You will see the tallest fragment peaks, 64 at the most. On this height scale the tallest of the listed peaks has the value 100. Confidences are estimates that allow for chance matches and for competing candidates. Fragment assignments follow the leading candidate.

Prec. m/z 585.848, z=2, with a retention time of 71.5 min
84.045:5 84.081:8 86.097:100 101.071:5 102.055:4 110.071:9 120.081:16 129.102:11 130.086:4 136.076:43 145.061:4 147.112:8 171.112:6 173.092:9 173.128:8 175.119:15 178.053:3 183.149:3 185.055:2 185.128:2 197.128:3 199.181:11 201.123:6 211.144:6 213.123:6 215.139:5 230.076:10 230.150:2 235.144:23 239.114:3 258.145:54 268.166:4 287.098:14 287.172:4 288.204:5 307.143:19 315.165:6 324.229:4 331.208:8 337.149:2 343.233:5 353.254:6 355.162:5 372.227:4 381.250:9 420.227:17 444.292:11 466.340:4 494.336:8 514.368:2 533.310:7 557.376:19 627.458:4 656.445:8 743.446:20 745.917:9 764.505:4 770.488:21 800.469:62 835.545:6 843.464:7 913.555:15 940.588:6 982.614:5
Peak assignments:
- y1, 147.112
- y2, 307.143
- y3, 420.227
- y4, 533.310
- y6, 743.446
- y6(2+), 372.227
- y7, 800.469
- y8, 913.555
- b2, 145.061
- b3, 258.145
- y1-H2O, 129.102
- y1-NH3, 130.086
- a3, 230.150
- internal GL, 171.112
- internal PL-CO, 183.149
- internal PL, 211.144
- internal IGP, 268.166
- internal PLI, 324.229
- internal LIGP, 381.250
- imm K-NH3, 84.081
- imm L/I, 86.097
Peptide call: SGLIGPLIIC(+57.02)K
Confidence: tentative
Also possible: SGLIGPLLIC(+57.02)K (tentative)
The sequence fits with Ile and with Leu.

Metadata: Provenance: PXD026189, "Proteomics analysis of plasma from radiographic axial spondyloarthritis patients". The sample is from Homo sapiens. Plasma proteomics of biologic-naive axial spondyloarthritis patients before and during treatment with the TNF inhibitor adalimumab, sampled at baseline, day 3-5, week 2 and week 14. Patients were classified as responders or non-responders by ASAS20 at week 14 to find markers of treatment effect and response. The sample: material: depleted plasma; treatment: adalimumab; clinical group: axial spondyloarthritis, non-responder. Digestion protease: trypsin. Run on Q Exactive HF.